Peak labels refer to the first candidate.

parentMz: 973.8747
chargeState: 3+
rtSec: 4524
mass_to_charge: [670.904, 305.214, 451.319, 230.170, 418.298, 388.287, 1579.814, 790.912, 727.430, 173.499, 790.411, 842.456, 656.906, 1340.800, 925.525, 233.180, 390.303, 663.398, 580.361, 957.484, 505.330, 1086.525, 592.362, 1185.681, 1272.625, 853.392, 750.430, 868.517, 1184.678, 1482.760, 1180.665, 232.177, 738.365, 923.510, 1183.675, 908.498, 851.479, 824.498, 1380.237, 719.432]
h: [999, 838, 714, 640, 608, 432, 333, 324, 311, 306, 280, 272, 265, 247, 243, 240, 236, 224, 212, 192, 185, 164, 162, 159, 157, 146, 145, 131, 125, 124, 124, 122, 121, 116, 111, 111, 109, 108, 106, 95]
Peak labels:
305.214,cleaved tag
390.303,a1
418.298,b1
451.319,y1
505.330,b2
580.361,y2
592.362,b3
663.398,b4
670.904,b8(2+)
719.432,b9(2+)
727.430,y3
750.430,b5
790.411,y11(2+)
790.912,y11(2+) iso1
824.498,b11(2+)
842.456,y4
851.479,b6
908.498,b7
957.484,y5
1086.525,y6
1272.625,y8
1340.800,b8
1482.760,y10
1579.814,y11
Sequence: (tmtpro)-LSSASTGK(tmtpro)PPLSVEDDFEK(tmtpro) [0.99]
Mods: a TMTpro tag on the N-terminus, a TMTpro tag on K8 and a TMTpro tag on K19; Elemental formula: C111[13C]21H214N24[15N]6O42; Precursor mass error: -1.2 ppm; Intensity explained: 68%; Bonds covered: 16 of 18; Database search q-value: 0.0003; Stretches of unproven order: P10-L11, S12-V13

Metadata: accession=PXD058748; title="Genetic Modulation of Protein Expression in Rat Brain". Source species: Rattus norvegicus. Sample details: material: whole brain. Digestion protease: trypsin. Recorded with HCD fragmentation (instrument: Orbitrap Fusion).